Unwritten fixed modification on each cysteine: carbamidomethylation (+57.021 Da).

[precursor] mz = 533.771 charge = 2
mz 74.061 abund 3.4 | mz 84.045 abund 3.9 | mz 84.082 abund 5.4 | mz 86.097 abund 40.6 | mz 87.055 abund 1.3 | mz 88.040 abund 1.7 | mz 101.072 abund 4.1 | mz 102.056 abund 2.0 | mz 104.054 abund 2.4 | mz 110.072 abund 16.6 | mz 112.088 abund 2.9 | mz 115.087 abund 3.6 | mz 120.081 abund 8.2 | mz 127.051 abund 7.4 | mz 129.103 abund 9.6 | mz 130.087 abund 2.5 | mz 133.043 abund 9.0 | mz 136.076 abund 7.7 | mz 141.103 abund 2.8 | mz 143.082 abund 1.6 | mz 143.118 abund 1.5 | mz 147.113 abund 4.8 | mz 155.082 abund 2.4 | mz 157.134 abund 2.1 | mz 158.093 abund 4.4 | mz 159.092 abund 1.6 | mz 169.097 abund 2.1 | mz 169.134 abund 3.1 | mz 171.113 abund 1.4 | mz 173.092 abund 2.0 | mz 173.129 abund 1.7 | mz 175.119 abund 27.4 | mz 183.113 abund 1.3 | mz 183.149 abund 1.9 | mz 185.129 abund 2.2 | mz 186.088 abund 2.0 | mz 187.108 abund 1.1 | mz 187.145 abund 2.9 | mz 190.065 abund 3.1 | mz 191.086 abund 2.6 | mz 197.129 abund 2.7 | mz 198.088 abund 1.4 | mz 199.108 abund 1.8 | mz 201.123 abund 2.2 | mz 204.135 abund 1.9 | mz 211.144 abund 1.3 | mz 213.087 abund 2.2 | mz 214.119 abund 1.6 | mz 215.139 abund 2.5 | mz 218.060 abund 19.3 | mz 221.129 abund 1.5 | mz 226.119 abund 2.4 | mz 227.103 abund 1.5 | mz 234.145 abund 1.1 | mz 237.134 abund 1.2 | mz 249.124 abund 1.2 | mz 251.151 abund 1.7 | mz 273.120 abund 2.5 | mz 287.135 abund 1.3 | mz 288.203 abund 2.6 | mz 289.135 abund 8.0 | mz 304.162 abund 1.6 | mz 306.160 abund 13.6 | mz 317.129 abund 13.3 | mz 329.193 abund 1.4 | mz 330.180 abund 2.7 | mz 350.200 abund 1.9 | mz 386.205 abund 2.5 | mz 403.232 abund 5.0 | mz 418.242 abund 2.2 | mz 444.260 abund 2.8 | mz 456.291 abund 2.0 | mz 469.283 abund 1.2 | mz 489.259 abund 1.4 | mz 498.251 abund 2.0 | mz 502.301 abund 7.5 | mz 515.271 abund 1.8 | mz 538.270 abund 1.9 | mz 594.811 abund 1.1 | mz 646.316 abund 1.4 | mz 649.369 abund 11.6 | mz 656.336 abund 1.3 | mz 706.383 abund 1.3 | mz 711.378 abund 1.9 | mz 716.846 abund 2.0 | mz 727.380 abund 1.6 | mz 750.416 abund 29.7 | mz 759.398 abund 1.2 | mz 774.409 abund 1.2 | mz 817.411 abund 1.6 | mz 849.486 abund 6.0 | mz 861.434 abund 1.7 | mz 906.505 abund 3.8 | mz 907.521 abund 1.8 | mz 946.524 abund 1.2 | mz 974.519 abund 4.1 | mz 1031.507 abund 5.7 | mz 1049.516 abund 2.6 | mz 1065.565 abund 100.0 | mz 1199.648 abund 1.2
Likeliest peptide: CGVTFVLDR (confident, 99%)
Chemical formula: C46H75N13O14S; Matched intensity: 40%; Measured neutral mass: 1065.527 Da
Fragment ions:
immonium T: 74.061
immonium L/I: 86.097
immonium D: 88.040
immonium R-NH3: 112.088
immonium F: 120.081
a1+: 133.043
y1-NH3+: 158.093
y1+: 175.119
a2+: 190.065
b2+: 218.060
y2-NH3+: 273.120
a3+: 289.135
b3+: 317.129
y3-NH3+: 386.205
y3+: 403.232
y4+: 502.301
y5+: 649.369
y6+: 750.416
y7+: 849.486
y8+: 906.505

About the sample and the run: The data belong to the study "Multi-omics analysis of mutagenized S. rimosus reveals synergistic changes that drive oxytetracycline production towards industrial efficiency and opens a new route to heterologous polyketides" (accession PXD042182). The material is from Streptomyces rimosus subsp. rimosus. The proteins had been digested by trypsin. Acquisition instrument: Q Exactive HF. Charge deconvolution was applied to those fragments whose charge was readable.